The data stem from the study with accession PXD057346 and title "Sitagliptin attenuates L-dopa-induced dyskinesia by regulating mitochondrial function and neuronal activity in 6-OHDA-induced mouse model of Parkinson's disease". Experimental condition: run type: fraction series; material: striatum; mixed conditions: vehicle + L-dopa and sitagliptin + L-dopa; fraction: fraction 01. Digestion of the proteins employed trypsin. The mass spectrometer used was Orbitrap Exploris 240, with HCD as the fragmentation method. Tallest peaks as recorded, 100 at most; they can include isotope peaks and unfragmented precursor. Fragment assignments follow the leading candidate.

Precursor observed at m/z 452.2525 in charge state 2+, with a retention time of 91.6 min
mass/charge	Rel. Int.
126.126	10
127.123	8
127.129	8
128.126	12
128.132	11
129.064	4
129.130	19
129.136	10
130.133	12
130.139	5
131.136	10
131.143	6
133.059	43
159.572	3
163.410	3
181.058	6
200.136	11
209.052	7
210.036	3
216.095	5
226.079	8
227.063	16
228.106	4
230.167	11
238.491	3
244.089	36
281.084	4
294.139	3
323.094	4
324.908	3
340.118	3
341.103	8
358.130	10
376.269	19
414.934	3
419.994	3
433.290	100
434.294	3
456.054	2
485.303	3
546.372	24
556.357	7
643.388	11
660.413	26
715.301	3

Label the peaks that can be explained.
433.290 y(2); 546.372 y(3); 129.130 reporter; 376.269 y(1); 130.133 reporter; 128.126 reporter; 128.132 reporter; 131.136 reporter; 126.126 reporter; 129.136 reporter; 358.130 b(4); 127.123 reporter; 341.103 b(4)-NH3; 127.129 reporter; 131.143 reporter; 130.139 reporter; 434.294 y(2) isotope

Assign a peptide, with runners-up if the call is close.
(ac)-GSNGLGK(tmt) (fairly confident)

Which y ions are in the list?
y1, y2 and y3.